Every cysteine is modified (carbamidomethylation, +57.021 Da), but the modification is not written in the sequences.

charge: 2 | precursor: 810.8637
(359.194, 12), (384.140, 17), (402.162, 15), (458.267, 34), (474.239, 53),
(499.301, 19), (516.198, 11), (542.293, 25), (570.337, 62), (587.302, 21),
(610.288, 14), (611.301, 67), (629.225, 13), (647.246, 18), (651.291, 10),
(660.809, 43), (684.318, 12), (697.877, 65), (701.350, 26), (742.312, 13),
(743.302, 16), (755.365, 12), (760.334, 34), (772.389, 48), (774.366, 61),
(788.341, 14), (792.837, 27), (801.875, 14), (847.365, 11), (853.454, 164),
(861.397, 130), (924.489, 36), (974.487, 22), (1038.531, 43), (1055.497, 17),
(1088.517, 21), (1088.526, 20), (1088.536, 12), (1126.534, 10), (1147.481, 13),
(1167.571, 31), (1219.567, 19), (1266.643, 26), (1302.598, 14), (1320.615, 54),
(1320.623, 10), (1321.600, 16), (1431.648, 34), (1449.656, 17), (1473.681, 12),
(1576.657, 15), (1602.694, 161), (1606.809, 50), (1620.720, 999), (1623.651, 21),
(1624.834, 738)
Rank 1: GNETMNLSYHGGANR (confidence 0.99)
Molecular formula: C65H101N23O24S | Monoisotopic mass: 1619.7111 Da | Precursor error: +1.1 ppm | Explained intensity: 47% | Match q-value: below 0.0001 | Order not fixed by the main ion series: G1-N2, G11-R15
Peak identities:
(359.194, 12) <n/a>, (384.140, 17) <n/a>, (402.162, 15) <b4>, (458.267, 34) <n/a>, (474.239, 53) <y5>,
(499.301, 19) <n/a>, (516.198, 11) <n/a>, (542.293, 25) <n/a>, (570.337, 62) <n/a>, (587.302, 21) <n/a>,
(610.288, 14) <y11^2+>, (611.301, 67) <y6>, (629.225, 13) <n/a>, (647.246, 18) <b6>, (651.291, 10) <n/a>,
(660.809, 43) <y12^2+>, (684.318, 12) <n/a>, (697.877, 65) <n/a>, (701.350, 26) <n/a>, (742.312, 13) <n/a>,
(743.302, 16) <b7-NH3>, (755.365, 12) <n/a>, (760.334, 34) <b7>, (772.389, 48) <n/a>, (774.366, 61) <y7>,
(788.341, 14) <n/a>, (792.837, 27) <n/a>, (801.875, 14) <n/a>, (847.365, 11) <b8>, (853.454, 164) <n/a>,
(861.397, 130) <y8>, (924.489, 36) <n/a>, (974.487, 22) <y9>, (1038.531, 43) <n/a>, (1055.497, 17) <n/a>,
(1088.517, 21) <n/a>, (1088.526, 20) <y10>, (1088.536, 12) <n/a>, (1126.534, 10) <n/a>, (1147.481, 13) <b10>,
(1167.571, 31) <n/a>, (1219.567, 19) <y11>, (1266.643, 26) <n/a>, (1302.598, 14) <y12-H2O>, (1320.615, 54) <y12>,
(1320.623, 10) <n/a>, (1321.600, 16) <n/a>, (1431.648, 34) <y13-H2O>, (1449.656, 17) <y13>, (1473.681, 12) <n/a>,
(1576.657, 15) <n/a>, (1602.694, 161) <n/a>, (1606.809, 50) <n/a>, (1620.720, 999) <precursor>, (1623.651, 21) <n/a>,
(1624.834, 738) <n/a>

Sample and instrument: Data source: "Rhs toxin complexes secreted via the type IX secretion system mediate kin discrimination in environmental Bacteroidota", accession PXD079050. Biological source: Chryseobacterium nematophagum. The protein sample was treated with trypsin for digestion. Spectra were acquired on timsTOF HT.